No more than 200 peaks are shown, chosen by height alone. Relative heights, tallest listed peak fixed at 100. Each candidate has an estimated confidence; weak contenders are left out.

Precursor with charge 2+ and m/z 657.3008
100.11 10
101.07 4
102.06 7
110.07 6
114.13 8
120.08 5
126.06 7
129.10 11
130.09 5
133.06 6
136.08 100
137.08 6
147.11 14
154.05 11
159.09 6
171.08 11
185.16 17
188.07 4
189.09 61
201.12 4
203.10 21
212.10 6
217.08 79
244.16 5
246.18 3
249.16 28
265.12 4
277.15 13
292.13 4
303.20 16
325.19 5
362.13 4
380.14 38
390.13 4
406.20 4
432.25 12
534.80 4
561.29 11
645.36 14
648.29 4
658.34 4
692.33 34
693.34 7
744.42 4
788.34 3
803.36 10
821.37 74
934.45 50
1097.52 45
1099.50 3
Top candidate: SEYLEMEEGVK
Match probability: 99%
Mods: none | Chemical formula: C56H88N12O22S | Calculated monoisotopic mass: 1312.5857 Da | Error: +1.0 ppm | Matched intensity: 78% | Backbone bonds with an ion: 9 of 10 | Protein's organism: Mus musculus | Precursor neutral mass: 1312.587 Da | Stretches of unproven order: S1-E2
Assigned peaks: {"102.06": "Imm-E", "129.10": "y1-H2O", "130.09": "y1-NH3", "136.08": "Imm-Y", "137.08": "Imm-Y iso1", "147.11": "y1", "189.09": "a2", "217.08": "b2", "246.18": "y2", "249.16": "internal YL-CO", "277.15": "internal YL", "303.20": "y3", "362.13": "b3-H2O", "380.14": "b3", "390.13": "internal EME", "406.20": "internal EYL", "432.25": "y4", "561.29": "y5", "648.29": "precursor-H2O^2+", "692.33": "y6", "693.34": "y6 iso1", "803.36": "y7-H2O", "821.37": "y7", "934.45": "y8", "1097.52": "y9"}

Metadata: This sample is of Mus musculus origin. Sample conditions: material: brain. Cleavage enzyme: trypsin. The instrument was Q Exactive.